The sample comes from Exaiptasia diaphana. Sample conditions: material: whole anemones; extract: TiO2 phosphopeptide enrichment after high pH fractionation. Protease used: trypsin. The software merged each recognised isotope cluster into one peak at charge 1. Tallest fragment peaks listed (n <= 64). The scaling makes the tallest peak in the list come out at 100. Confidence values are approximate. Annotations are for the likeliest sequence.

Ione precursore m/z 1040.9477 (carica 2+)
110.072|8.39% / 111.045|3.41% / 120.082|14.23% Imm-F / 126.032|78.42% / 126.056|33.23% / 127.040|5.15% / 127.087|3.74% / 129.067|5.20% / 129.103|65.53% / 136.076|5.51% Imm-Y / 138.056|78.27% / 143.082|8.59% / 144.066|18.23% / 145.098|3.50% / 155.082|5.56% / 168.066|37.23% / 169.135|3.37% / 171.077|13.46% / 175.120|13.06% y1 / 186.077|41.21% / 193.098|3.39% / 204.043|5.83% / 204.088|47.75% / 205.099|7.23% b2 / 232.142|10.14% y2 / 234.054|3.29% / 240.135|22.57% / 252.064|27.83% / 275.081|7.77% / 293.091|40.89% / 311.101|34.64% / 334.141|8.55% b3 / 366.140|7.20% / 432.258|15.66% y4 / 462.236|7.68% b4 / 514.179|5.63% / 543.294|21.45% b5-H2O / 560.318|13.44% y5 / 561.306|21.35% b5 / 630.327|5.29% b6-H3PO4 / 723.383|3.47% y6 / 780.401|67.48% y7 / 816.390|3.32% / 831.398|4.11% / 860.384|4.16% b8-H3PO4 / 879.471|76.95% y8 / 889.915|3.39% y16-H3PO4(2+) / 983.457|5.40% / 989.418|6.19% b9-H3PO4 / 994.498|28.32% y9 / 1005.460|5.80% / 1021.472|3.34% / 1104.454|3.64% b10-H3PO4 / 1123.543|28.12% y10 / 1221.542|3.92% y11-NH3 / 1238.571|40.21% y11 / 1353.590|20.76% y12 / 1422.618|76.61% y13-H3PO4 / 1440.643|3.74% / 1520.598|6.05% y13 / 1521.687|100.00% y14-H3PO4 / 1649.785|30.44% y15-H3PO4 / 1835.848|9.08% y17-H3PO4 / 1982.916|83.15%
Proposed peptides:
#1 FGEKVS(ph)DDEDVGYQSLGR - 99%
Molecular formula: C85H130N23O36P
Precursor mass error: +1.1 ppm
Bond coverage: 15 of 17
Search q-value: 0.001
Protein: Rootletin-like coiled-coil domain-containing protein (A0A913X998)
Protein's organism: Exaiptasia diaphana
Observed mass: 2079.881 Da
Residues whose order the peaks leave open: F1-G2, S15-L16